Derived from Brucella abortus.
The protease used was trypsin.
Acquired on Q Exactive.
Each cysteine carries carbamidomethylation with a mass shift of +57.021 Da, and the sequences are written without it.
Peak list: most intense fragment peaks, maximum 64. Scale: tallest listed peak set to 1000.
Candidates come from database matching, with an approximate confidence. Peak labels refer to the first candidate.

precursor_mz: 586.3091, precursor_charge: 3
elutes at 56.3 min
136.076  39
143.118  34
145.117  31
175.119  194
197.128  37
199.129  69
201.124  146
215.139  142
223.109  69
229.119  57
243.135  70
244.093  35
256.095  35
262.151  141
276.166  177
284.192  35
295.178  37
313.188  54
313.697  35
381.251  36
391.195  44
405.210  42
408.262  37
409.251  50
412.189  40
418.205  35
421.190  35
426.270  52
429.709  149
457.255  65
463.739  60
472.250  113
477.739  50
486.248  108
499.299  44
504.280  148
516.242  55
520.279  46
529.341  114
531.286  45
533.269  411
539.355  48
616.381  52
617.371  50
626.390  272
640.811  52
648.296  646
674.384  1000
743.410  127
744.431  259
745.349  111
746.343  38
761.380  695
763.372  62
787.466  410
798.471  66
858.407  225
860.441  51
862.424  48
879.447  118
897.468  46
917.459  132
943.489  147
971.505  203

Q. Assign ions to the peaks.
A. {"175.119": "y1", "276.166": "y2", "405.210": "y3", "533.269": "y4", "648.296": "y5", "761.380": "y6", "860.441": "y7", "313.188": "b3", "426.270": "b4", "539.355": "b5", "897.468": "b9", "516.242": "y4-NH3", "295.178": "b3-H2O", "408.262": "b4-H2O"}

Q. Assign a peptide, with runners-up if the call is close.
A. QIAILEDGGVIDQETR, very high, 99%
Apparently also in the isolation window: RKGDTGENLIGLLESR, 3+, precursor 586.66. Ions: y2 262.151, y3 391.195, b4 457.255, y4 504.280, y6 674.384, y7 787.466, b8 858.407